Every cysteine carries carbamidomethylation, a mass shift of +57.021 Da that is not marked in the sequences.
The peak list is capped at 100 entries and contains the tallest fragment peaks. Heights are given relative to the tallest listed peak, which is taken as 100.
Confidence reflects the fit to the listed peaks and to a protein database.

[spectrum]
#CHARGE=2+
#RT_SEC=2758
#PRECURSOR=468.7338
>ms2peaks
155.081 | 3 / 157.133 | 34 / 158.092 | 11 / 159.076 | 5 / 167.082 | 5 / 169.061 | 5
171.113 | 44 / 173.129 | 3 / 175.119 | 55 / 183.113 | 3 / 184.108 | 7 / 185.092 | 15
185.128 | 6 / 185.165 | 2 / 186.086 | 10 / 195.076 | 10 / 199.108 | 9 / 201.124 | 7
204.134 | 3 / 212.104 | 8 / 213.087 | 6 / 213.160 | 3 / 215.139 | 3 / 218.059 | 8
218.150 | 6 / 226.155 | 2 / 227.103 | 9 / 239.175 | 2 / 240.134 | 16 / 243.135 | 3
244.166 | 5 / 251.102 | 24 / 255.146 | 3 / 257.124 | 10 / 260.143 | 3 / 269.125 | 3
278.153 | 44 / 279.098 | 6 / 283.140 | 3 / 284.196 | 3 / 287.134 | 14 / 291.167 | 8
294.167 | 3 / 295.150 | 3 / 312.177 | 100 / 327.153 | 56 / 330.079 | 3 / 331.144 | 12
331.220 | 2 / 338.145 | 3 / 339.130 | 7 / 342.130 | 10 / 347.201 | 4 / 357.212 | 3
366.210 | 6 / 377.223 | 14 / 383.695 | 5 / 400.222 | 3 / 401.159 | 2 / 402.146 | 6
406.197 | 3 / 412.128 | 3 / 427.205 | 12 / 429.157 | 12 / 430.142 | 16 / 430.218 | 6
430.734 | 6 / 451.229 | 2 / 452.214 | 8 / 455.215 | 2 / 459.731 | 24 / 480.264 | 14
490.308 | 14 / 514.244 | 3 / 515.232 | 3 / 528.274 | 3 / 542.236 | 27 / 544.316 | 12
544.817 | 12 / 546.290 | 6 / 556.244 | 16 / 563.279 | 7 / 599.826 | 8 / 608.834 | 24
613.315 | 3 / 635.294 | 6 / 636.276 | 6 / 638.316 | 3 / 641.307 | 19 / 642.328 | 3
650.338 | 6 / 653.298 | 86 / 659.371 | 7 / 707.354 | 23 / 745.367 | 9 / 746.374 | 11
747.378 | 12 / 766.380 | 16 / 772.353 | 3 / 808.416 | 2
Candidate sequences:
- QTGCLVMK (99%)
Modifications: only the fixed ones
Calculated monoisotopic mass: 935.4569 Da
Error: -4.1 ppm
Bonds covered: 6 of 7
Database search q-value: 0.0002
Species: Ruegeria pomeroyi
Neutral mass: 935.453 Da
Annotated peaks: 212.104 (b2-18); 213.087 (b2-17); 260.143 (y2-18); 269.125 (b3-18); 278.153 (y2); 287.134 (b3); 331.144 (int. GCL); 377.223 (y3); 429.157 (b4-18); 430.142 (b4-17); 459.731 (p-18^2); 490.308 (y4); 542.236 (b5-18); 641.307 (b6-18); 650.338 (y5); 707.354 (y6); 772.353 (b7-18); 808.416 (y7)
Likely also present: GILPEDHR/2 at m/z 468.75, with 171.113 (b2); 175.119 (y1); 284.196 (b3); 312.177 (y2); 427.205 (y3); 556.244 (y4); 653.298 (y5); 766.380 (y6)

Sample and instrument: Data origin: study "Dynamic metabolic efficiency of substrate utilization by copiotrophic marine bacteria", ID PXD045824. Species listed for the study: Alteromonas macleodii and Ruegeria pomeroyi DSS-3. Experimental condition: strain: DSS-3; material: cells; medium: acetate. The protease used was trypsin. Analysis was carried out on Orbitrap Fusion.